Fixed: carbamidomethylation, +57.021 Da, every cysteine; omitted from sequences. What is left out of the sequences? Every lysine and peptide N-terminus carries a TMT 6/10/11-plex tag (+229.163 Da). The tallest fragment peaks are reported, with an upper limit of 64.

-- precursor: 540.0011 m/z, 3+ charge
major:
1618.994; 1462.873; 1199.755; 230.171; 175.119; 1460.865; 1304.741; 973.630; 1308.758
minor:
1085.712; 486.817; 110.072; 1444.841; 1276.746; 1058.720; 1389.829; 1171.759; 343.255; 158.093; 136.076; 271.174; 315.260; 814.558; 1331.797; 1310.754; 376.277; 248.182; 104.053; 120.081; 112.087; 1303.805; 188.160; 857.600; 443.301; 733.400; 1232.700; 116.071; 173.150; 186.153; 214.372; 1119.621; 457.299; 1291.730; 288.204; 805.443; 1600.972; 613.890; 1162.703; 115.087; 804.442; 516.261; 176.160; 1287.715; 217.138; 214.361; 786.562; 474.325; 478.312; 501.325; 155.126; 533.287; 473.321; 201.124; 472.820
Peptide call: LNKASINMLR - very high
Chemical formula: C65[13C]8H130N18[15N]2O18S; Monoisotopic mass: 1616.9802 Da; Precursor mass error: +0.8 ppm; Share of listed intensity explained: 41%; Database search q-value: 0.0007; Protein: Large ribosomal subunit protein uL30 (RPL7, P18124); Position in protein: 125-134; Protein's organism: Homo sapiens; Observed mass: 1616.981 Da; Residues the ladder does not order: none
Peak annotations:
| m/z | ion |
|---|---|
| 1199.755 | b7 |
| 230.171 | whole tag |
| 175.119 | y1 |
| 1085.712 | b6 |
| 486.817 | b5++ |
| 1171.759 | a7 |
| 343.255 | b1 |
| 158.093 | y1-NH3 |
| 271.174 | y2-NH3 |
| 315.260 | a1 |
| 814.558 | b3 |
| 104.053 | imm M |
| 112.087 | imm R-NH3 |
| 443.301 | b4++ |
| 733.400 | y6 |
| 457.299 | b2 |
| 288.204 | y2 |
| 804.442 | y7 |
| 516.261 | y4-NH3 |
| 786.562 | a3 |
| 533.287 | y4 |

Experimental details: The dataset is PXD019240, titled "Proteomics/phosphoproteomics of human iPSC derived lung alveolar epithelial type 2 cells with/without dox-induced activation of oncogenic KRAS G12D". Biological source: Homo sapiens. Conditions of this sample: strain: iPSC line with NKX2-1 GFP and SFTPC tdTomato reporters; material: iPSC-derived alveolar epithelial type 2 cells; genotype: doxycycline-inducible KRAS G12D in AAVS1; extract: whole proteome; tmt mix: doxycycline vs vehicle. enzyme=trypsin. The data come from Q Exactive HF-X. The software merged each recognised isotope cluster into one peak at charge 1.